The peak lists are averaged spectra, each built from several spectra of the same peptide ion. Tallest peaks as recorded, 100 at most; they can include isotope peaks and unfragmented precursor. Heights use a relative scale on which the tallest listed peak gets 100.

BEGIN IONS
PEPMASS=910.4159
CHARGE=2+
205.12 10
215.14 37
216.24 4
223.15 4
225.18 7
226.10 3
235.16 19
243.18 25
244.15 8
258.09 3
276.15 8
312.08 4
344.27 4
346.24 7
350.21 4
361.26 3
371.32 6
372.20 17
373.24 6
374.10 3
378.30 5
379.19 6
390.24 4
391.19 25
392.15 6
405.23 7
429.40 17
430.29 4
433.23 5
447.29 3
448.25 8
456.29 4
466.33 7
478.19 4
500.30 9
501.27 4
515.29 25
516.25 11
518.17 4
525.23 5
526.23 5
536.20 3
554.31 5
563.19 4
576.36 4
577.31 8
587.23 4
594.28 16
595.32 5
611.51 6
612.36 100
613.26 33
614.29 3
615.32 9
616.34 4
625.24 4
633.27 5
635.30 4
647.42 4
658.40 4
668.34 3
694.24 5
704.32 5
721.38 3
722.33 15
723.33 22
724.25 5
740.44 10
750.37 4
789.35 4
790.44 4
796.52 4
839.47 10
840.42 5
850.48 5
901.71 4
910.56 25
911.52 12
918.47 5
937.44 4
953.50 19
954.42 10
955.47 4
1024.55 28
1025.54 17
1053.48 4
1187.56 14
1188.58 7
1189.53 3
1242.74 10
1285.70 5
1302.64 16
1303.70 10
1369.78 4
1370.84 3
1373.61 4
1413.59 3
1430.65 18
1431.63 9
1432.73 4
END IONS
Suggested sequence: ELFGADYANVQPHSGSQ - high
Chemical formula: C79H114N22O28
Protein match: Serine hydroxymethyltransferase (glyA, P0A825)
Position in protein: 84-100
Order not fixed by the main ion series: E1-L2, S14-Q17
Interpreted peaks:
215.14,a2
225.18,b2-18
243.18,b2
361.26,y4-17
372.20,b3-18
378.30,y4
390.24,b3
429.40,b4-18
447.29,b4
500.30,b5-18
515.29,y5
516.25,y5 isotope
594.28,y6-18 or y11^2+
612.36,y6
613.26,y6 isotope
615.32,b6-18
633.27,b6
722.33,y7-18 or b13^2+
723.33,y7-17
724.25,y7-17 isotope
740.44,y7
796.52,b7
839.47,y8
840.42,y8 isotope
953.50,y9
954.42,y9 isotope
1024.55,y10
1025.54,y10 isotope
1187.56,y11
1188.58,y11 isotope
1285.70,y12-17
1302.64,y12
1303.70,y12 isotope
1373.61,y13
1430.65,y14
1431.63,y14 isotope

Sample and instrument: The sample analysed here came from Escherichia coli. Tandem mass spectra were obtained by HCD. Fragment tolerance: 0.5 m/z.